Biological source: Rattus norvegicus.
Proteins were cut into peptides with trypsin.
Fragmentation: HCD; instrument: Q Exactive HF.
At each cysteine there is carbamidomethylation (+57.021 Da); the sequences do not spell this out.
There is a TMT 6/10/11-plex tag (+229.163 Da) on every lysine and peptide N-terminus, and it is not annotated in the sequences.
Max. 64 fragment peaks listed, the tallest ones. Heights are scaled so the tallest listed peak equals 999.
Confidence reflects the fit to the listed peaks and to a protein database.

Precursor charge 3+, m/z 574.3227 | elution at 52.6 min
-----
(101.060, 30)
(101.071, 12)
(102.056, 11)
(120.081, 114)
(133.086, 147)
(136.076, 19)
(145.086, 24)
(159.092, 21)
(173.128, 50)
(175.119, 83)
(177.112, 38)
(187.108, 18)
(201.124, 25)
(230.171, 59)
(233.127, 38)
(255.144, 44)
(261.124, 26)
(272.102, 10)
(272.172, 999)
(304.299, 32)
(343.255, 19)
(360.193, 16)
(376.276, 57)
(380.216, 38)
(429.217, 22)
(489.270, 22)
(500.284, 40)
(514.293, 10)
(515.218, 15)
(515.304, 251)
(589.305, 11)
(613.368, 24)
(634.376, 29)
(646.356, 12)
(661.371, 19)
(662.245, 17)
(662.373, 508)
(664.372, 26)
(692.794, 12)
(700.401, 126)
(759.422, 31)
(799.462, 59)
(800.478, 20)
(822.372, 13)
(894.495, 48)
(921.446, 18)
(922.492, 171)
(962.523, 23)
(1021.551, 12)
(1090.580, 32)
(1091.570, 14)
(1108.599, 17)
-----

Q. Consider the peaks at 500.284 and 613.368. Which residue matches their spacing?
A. The match is leucine or isoleucine (L/I): gap 113.084, residue mass 113.084.

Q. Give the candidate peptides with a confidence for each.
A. LGDFPYVSILDPR 99%

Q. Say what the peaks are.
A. 120.081 (imm F), 136.076 (imm Y), 173.128 (internal-SI-28), 175.119 (y1), 187.108 (internal-VS), 201.124 (internal-SI), 230.171 (intact tag), 233.127 (internal-PY-28), 255.144 (y2-17), 261.124 (internal-PY), 272.172 (y2), 343.255 (b1), 360.193 (internal-PYV), 500.284 (y4), 515.304 (b3), 613.368 (y5), 634.376 (a4), 662.373 (b4), 700.401 (y6), 759.422 (b5), 799.462 (y7), 894.495 (a6), 922.492 (b6), 962.523 (y8), 1021.551 (b7), 1090.580 (b8-18), 1108.599 (b8)

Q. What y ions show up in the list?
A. y1, y2, y4, y5, y6, y7 and y8.

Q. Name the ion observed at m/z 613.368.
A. You are looking at y5 at m/z 613.368, which corresponds to the last 5 residues (ILDPR), charge 1+.